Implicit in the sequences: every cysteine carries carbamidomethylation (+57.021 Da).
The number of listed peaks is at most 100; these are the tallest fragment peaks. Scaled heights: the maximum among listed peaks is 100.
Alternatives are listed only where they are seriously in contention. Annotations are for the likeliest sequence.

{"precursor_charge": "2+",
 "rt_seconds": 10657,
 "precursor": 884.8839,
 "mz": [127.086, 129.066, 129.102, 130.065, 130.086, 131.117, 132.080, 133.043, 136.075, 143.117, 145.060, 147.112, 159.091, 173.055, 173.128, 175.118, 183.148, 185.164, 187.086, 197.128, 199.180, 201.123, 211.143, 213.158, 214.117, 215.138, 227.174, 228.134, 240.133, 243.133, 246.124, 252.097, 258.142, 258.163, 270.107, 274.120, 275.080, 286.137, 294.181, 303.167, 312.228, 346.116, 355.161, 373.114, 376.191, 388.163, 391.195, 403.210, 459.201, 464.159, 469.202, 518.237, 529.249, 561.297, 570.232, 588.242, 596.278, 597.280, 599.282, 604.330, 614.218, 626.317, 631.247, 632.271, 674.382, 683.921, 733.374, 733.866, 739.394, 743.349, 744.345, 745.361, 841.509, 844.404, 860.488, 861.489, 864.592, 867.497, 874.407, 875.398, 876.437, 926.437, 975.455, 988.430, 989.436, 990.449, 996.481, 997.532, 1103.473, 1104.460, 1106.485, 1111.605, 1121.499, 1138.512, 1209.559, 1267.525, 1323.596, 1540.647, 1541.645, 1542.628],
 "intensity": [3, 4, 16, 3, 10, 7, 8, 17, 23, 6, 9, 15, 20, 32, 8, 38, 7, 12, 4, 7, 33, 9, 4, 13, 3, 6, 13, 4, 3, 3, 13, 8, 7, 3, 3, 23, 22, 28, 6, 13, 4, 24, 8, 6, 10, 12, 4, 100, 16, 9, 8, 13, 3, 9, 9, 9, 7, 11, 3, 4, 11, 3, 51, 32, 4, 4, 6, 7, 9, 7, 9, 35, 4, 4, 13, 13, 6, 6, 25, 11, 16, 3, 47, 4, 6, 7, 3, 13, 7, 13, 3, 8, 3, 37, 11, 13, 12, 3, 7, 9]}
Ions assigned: 175.12 = y1, 403.21 = y3, 518.24 = y4, 632.27 = y5, 745.36 = y6, 874.41 = y7, 975.46 = y8, 1138.51 = y9, 1209.56 = y10, 1323.60 = y11, 173.06 = b1, 286.14 = b2, 631.25 = b5, 1121.50 = y9-NH3, 596.28 = y10-H2O 2+, 614.22 = b5-NH3, 145.06 = a1, 258.14 = a2, 215.14 = internal-EL-CO, 228.13 = internal-LN, 243.13 = internal-EL, 246.12 = internal-IC-CO, 274.12 = internal-IC, 275.08 = internal-CN, 346.12 = internal-CNA, 388.16 = internal-ICN, 459.20 = internal-ICNA, 133.04 = immonium C(cam), 136.08 = immonium Y
Best match: [Carbamyl]-EICNAYTELNDPMR, 99%
Molecular formula: C72H113N21O27S2
Error: -1.3 ppm
Share of listed intensity explained: 54%
Bond coverage: 12 of 13
Neutral mass: 1767.753 Da
Order not fixed by the main ion series: P12-M13

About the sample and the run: The sample comes from Homo sapiens. Sample conditions: material: glioblastoma cell line cells. Fragmented by HCD.